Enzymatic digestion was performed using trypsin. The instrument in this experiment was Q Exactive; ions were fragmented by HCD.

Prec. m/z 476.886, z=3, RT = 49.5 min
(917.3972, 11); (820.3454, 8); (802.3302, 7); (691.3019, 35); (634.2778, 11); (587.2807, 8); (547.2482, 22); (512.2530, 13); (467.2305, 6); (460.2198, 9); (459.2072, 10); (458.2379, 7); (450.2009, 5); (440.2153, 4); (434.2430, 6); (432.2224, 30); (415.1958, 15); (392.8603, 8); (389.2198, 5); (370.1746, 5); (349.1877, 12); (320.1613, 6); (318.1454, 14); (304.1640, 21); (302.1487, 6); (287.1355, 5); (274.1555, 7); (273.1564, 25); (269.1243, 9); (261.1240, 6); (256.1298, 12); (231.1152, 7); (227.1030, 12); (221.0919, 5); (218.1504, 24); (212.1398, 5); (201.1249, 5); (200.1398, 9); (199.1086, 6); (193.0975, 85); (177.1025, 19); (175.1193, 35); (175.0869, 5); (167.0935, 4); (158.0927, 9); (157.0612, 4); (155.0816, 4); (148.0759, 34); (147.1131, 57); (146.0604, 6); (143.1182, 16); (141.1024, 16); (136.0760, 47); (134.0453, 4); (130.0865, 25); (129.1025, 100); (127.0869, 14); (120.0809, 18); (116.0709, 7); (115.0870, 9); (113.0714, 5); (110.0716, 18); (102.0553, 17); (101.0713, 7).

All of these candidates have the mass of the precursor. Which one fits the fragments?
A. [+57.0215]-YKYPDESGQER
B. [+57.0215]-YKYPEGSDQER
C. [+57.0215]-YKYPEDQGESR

[+57.0215]-YKYPEGSDQER, choice B. In terms of matched b and y ions, the counts are 9 for A, 12 for B and 8 for C.

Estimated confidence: 90%
Annotation: imm(Q) 101.0713, imm(E) 102.0553, imm(Y) 136.0760, y(1)-NH3 158.0927, y(1) 175.1193, a(1) 193.0975, b(1) 221.0919, y(2)-NH3 287.1355, y(2) 304.1640, b(2) 349.1877, internal KYP 389.2198, y(3)-NH3 415.1958, y(3) 432.2224, y(8)-H2O++ 450.2009, y(8)++ 459.2072, b(3) 512.2530, y(4) 547.2482, y(5) 634.2778, y(6) 691.3019, y(7)-H2O 802.3302, y(7) 820.3454, y(8) 917.3972